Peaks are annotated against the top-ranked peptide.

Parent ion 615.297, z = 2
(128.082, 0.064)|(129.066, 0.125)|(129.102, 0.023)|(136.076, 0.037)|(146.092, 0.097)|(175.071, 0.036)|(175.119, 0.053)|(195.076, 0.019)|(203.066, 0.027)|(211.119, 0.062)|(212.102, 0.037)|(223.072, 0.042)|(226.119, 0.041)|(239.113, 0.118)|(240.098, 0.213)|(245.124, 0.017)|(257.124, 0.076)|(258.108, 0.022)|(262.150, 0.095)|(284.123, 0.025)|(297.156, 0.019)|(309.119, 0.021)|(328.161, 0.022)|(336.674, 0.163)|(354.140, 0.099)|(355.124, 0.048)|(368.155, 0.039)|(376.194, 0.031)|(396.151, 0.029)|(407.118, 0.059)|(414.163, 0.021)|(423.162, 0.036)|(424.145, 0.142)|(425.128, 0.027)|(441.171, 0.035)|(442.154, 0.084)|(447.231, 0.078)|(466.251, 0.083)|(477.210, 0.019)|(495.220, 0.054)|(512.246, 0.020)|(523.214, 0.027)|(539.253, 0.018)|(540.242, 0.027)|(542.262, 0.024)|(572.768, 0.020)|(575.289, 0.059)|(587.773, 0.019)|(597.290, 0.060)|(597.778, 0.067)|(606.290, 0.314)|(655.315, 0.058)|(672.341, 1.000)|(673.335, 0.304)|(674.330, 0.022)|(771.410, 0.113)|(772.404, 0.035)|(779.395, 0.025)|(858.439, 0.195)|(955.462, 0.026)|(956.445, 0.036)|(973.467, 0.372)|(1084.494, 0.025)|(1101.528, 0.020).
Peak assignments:
175.119 y(1) +R
262.150 y(2) +S
376.194 y(3) +N
447.231 y(4) +A
575.289 y(5) +Q
672.341 y(6) +P
336.674 y(6)++
771.410 y(7) +V
858.439 y(8) +S
973.467 y(9) +N(deam)
1101.528 y(10) +Q
257.124 b(2) +QQ
245.124 y(2)-NH3
328.161 y(6)-NH3++
955.462 y(9)-H2O
956.445 y(9)-NH3
1084.494 y(10)-NH3
542.262 y(10)-H2O++
239.113 b(2)-H2O
240.098 b(2)-NH3
354.140 b(3)-H2O
355.124 b(3)-NH3
441.171 b(4)-H2O
442.154 b(4)-NH3
540.242 b(5)-H2O
606.290 precursor-H2O++
175.071 int(N(deam)S-CO)
203.066 int(N(deam)S)
226.119 int(PQ)
297.156 int(PQA)
Putative IDs: {"QQN(deam)SVPQANSR": 0.99}
PTMs: deamidation on N3; Calculated mass: 1228.5796 Da; Intensity explained: 66%; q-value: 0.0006; Observed mass: 1228.579 Da; Residues the ladder does not order: none

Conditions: Organism: Marchantia polymorpha. Proteolysis: trypsin. Fragmentation: HCD; instrument: Orbitrap Exploris 480.